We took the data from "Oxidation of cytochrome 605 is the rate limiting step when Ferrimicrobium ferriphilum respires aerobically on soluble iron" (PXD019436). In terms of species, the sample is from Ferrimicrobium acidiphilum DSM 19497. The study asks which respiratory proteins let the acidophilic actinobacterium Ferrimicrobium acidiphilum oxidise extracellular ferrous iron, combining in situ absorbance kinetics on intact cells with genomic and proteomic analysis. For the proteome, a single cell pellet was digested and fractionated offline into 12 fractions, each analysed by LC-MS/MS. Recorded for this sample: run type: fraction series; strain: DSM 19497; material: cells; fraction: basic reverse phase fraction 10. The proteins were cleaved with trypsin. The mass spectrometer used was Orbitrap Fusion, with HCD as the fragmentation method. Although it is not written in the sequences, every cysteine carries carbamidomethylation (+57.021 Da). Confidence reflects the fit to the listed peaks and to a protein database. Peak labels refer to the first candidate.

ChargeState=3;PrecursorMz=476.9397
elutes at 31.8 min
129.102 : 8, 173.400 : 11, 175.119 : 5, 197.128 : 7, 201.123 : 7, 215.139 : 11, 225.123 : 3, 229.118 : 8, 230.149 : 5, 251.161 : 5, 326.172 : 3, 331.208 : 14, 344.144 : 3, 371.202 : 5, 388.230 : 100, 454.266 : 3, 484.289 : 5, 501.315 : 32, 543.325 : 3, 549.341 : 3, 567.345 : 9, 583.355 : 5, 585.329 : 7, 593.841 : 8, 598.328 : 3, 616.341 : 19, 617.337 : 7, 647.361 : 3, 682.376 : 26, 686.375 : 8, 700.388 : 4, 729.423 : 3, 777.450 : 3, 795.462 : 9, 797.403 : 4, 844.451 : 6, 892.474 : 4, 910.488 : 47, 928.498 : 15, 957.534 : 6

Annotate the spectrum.
y1+ +R: 175.119
y3+ +GV: 331.208
y4+ +G: 388.230
y5+ +L: 501.315
y5++: 251.161
y6+ +N(deam): 616.341
y7+ +L: 729.423
y8+ +D: 844.451
y9+ +L: 957.534
y11++ +TK: 593.841
b6+: 700.388
b8+ +LN(deam): 928.498
y4-NH3+: 371.202
y5-NH3+: 484.289
y11-NH3++: 585.329
b2-H2O+: 225.123
b3-H2O+: 326.172
b4-H2O+: 454.266
b5-H2O+: 567.345
b6-H2O+: 682.376
b7-H2O+: 795.462
b8-H2O+: 910.488
a2+: 215.139
internal LD-CO: 201.123
internal LD: 229.118
internal TK: 230.149
internal DLN(deam): 344.144

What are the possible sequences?
ELTKLDLN(deam)LGGVR (99%)

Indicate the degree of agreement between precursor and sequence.
Theoretical m/z = 476.9401, thus error = -0.8 ppm.

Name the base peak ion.
The ion y4+ gives the peak at m/z 388.230; it corresponds to the last 4 residues (GGVR), charge 1+.

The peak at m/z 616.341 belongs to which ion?
You are looking at y6+ at m/z 616.341, which corresponds to the last 6 residues (NLGGVR), charge 1+.

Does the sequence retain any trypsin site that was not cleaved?
1; cleavage was missed after K4.